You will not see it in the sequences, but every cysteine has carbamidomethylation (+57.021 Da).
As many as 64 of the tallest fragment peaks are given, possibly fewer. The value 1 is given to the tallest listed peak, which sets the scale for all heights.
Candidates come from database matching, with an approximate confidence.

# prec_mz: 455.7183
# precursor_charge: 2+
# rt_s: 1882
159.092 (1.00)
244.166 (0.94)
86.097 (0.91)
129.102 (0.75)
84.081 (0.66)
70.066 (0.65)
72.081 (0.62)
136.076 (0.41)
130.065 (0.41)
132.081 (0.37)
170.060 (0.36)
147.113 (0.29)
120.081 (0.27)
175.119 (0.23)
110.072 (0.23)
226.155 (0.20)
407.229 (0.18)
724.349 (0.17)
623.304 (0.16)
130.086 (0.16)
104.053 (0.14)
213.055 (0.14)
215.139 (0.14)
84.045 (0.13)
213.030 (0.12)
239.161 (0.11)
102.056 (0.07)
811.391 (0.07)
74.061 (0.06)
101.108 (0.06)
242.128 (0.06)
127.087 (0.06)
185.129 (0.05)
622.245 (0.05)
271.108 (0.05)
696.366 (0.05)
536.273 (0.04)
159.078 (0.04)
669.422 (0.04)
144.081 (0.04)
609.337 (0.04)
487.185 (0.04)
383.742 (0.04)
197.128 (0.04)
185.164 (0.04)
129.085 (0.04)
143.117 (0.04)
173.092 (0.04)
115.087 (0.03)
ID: WTSEYPK (confidence 0.99)
Chemical formula: C43H59N9O13
Precursor error: -1.3 ppm
Share of listed intensity explained: 55%
Bonds covered: 6 of 6
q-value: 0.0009
Protein match: Transglutaminase-like domain-containing protein (DPMN_180250, A0A9D4EDV7)
Protein's organism: Dreissena polymorpha
Peak annotations:
ion	m/z
y1+ +K	147.11
y2+ +P	244.17
y3+ +Y	407.23
y4+ +E	536.27
y5+ +S	623.30
y6+ +T	724.35
y1-H2O+	129.10
y1-NH3+	130.09
y2-H2O+	226.16
immonium P	70.07
immonium T	74.06
immonium E-H2O	84.05
immonium K-NH3	84.08
immonium K	101.11
immonium E	102.06
immonium Y	136.08
immonium W	159.09

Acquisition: The analysed material came from Dreissena polymorpha. The enzyme used for digestion was trypsin. MS/MS acquired on Q Exactive.